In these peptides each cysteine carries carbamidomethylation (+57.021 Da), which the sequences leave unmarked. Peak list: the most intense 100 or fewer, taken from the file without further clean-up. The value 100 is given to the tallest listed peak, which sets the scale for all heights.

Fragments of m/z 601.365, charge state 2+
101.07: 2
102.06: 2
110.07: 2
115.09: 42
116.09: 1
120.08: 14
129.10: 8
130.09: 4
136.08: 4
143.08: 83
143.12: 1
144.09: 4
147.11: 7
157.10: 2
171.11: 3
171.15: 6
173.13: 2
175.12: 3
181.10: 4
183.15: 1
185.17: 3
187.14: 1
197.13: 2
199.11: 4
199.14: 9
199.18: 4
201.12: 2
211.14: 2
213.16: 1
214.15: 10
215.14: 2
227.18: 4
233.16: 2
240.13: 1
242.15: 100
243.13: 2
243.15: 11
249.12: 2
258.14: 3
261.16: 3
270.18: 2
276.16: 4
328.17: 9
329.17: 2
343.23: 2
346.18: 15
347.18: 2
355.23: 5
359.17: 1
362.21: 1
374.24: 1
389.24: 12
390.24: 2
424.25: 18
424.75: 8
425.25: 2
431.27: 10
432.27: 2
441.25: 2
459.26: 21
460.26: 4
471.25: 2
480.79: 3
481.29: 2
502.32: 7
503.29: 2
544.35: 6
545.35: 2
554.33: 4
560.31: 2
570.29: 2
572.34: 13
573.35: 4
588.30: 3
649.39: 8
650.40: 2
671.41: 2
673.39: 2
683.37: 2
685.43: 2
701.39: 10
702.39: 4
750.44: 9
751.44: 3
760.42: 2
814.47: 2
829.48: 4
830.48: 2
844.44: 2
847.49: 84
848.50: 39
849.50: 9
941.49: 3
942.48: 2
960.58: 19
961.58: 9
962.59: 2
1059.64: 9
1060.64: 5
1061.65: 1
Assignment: [Carbamyl]-VVLPTFILEK (high, 99%)
PTMs: carbamylation on the N-terminus; Matched intensity: 88%; Bond coverage: 9 of 9; Measured neutral mass: 1200.715 Da; Order not fixed by the main ion series: none
Ions assigned:
b2	242.15
y7	847.49
b1	143.08
a1	115.09
y7 M+1	848.50
int. LPTF	459.26
y8	960.58
y7^2+	424.25
int. PTF	346.18
immonium F	120.08
int. PTFIL	572.34
y3	389.24
b2 M+1	243.15
int. PTFILE	701.39
a2	214.15
int. PTF-H2O	328.17
y6	750.44
y9	1059.64
y7 M+2	849.50
y8 M+1	961.58
y5	649.39
y7^2+ M+1	424.75
y1-H2O	129.10
y1	147.11
y4	502.32
b3	355.23
y9 M+1	1060.64
int. PT-H2O	181.10
int. LPTF M+1	460.26
int. IL-CO	199.18
y7-H2O	829.48
int. PT	199.11
int. PTFIL M+1	573.35
int. IL	227.18
b1 M+1	144.09
y2	276.16
y1-NH3	130.09
int. PTFILE M+1	702.39
int. VL-CO	185.17
y6 M+1	751.44
y2-H2O	258.14
int. PT-CO	171.11
y8^2+	480.79
int. FI	261.16
y5 M+1	650.40
y8 M+2	962.59
int. LE-CO	215.14
int. PTF M+1	347.18
int. LP	211.14
immonium E	102.06
int. FI-CO	233.16
y7-H2O M+1	830.48
int. TF	249.12
int. LE	243.13
int. FILE	503.29
y3 M+1	390.24
int. PTF-H2O M+1	329.17
y8^2+ M+1	481.29
y7^2+ M+2	425.25
int. FIL	374.24
int. TFI	362.21
a1 M+1	116.09
int. LP-CO	183.15
int. VL	213.16
y9 M+2	1061.65

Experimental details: The sample comes from Homo sapiens. Experimental condition: material: cell line; strain: SNU119. For digestion, trypsin was used. These are HCD spectra.